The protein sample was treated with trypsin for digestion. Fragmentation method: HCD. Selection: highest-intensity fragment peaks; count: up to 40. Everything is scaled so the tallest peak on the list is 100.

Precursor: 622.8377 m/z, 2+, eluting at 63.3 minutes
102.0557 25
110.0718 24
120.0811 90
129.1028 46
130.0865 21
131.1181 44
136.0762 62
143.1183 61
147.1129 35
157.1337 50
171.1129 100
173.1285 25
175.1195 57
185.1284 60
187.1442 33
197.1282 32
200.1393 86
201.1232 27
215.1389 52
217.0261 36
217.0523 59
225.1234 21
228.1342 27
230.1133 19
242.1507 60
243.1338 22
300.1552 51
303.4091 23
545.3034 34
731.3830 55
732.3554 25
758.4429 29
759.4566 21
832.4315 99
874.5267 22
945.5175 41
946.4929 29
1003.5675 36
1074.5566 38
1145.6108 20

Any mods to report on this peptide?
Nope.

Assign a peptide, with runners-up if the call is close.
1) VAELTWEQIR (99%)

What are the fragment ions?
175.1195 → y_1
545.3034 → y_4
731.3830 → y_5
832.4315 → y_6
945.5175 → y_7
1074.5566 → y_8
171.1129 → b_2
300.1552 → b_3
143.1183 → a_2
102.0557 → imm E